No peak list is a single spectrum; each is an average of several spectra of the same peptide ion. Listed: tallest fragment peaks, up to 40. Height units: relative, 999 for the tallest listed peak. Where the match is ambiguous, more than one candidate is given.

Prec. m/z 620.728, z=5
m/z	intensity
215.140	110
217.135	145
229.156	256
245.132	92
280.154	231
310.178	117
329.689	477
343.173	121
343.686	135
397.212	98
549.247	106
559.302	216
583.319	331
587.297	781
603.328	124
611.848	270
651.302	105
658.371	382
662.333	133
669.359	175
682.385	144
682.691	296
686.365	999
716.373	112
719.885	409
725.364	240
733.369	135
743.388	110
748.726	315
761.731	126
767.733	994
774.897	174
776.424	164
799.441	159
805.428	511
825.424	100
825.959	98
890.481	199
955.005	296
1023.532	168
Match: GERPFVLGPTHEEVITDLIRNELSSYK
ID confidence: 99%
Could also be: none in contention
Modifications: none | Formula: C138H219N37O44 | Theoretical neutral mass: 3098.6037 Da | Explained intensity: 76% | Bonds covered: 16 of 26 | Organism: Escherichia coli | Order not fixed by the main ion series: G1-R3, P4-F5, L18-S24, Y26-K27
Ion assignments: internal IT 215.140; internal PF-CO 217.135; internal PF 245.132; y(2) 310.178; b(3) 343.173; b(6)^2 343.686; y(3) 397.212; a(5) 559.302; b(5) 587.297; y(10)-NH3^2 603.328; y(10)^2 611.848; a(6) 658.371; y(11)^2 669.359; y(17)^3 682.691; b(6) 686.365; y(18)^3 716.373; y(12)^2 719.885; b(13)^2 725.364; y(19)^3 748.726; y(20)^3 767.733; b(14)^2 774.897; y(13)^2 776.424; y(21)^3 805.428; y(14)^2 825.959; y(15)^2 890.481; y(16)^2 955.005; y(17)^2 1023.532

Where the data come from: Organism of origin: Escherichia coli. Fragment ions were generated by HCD.